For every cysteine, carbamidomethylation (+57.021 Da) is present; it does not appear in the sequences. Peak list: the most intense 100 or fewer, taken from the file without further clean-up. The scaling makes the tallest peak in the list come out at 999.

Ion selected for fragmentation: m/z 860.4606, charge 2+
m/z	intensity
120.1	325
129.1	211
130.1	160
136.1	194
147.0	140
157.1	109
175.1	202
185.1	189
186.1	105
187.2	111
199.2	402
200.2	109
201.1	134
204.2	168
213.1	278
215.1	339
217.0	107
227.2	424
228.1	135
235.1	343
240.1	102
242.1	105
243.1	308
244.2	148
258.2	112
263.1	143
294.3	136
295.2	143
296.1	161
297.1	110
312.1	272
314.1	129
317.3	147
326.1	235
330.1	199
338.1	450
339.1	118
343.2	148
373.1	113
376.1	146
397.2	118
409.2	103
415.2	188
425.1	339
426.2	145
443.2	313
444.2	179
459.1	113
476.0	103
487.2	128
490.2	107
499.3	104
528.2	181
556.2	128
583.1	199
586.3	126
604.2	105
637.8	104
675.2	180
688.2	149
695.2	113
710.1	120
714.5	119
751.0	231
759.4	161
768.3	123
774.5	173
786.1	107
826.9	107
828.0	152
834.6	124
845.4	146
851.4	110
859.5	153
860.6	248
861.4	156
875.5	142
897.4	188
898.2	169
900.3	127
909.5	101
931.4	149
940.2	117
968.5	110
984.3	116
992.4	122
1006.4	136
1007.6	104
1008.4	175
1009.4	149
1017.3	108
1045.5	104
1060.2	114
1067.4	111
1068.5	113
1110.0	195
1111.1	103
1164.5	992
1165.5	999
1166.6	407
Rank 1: ILESLPGIETLTDYR [high]
Chemical formula: C77H126N18O26
Theoretical neutral mass: 1718.9091 Da
Mass error: -1.4 ppm
Explained intensity: 24%
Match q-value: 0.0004
Organism: Drosophila melanogaster
Assigned peaks:
m/z 136.1: imm. Y
m/z 157.1: y1-H2O
m/z 175.1: y1
m/z 199.2: a2
m/z 227.2: b2
m/z 338.1: y2
m/z 415.2: a4
m/z 425.1: b4-H2O
m/z 443.2: b4
m/z 556.2: b5
m/z 768.3: y6
m/z 851.4: p-H2O++
m/z 897.4: y7
m/z 992.4: y8-H2O
m/z 1067.4: y9
m/z 1164.5: y10

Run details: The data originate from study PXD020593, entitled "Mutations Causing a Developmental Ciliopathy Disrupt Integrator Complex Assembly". The study's record names Drosophila melanogaster and Homo sapiens. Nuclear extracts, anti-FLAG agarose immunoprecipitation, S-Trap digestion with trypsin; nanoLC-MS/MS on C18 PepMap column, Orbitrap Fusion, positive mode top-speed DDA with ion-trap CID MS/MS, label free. Sample details: strain: S2. Cleaved with trypsin. Instrument | Orbitrap Fusion. Low-resolution MS/MS; allow 0.5 m/z on fragment masses.